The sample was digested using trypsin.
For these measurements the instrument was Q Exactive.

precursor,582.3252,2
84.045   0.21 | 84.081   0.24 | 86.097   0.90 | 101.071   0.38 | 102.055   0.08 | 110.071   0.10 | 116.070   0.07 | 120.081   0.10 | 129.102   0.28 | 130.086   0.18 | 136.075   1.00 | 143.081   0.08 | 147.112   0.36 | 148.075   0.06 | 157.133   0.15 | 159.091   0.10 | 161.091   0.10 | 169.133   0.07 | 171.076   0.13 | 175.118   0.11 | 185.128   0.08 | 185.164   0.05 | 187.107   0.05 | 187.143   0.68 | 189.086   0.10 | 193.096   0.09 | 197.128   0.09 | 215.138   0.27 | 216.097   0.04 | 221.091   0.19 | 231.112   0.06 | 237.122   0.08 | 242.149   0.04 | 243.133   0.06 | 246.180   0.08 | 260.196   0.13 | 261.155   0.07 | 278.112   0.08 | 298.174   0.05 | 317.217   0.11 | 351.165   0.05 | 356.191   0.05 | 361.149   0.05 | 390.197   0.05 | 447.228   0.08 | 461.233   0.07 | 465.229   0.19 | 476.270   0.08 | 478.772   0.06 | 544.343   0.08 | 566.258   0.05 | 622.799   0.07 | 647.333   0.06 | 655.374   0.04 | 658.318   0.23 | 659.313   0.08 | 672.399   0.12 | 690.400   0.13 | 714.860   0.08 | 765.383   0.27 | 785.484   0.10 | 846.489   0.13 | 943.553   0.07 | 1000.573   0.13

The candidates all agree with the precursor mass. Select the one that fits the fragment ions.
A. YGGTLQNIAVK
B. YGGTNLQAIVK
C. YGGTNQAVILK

Answer: A

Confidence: near certain, 99%
Identified fragments: 84.05 is imm. Q-NH3, 84.08 is imm. K-NH3, 86.10 is imm. L/I, 101.07 is imm. Q, 129.10 is y1-H2O, 130.09 is y1-NH3, 136.08 is imm. Y, 147.11 is y1, 193.10 is a2, 216.10 is internal GGT, 221.09 is b2, 246.18 is y2, 278.11 is b3, 317.22 is y3, 356.19 is internal LQN, 361.15 is b4-H2O, 544.34 is y5, 655.37 is y6-NH3, 672.40 is y6, 785.48 is y7, 943.55 is y9, 1000.57 is y10
Looks chimeric with: LAWTSHDSTVSVAEGGK [z=3] - 185.13 is b2, 261.16 is y3, 390.20 is y4, 461.23 is y5, 647.33 is y7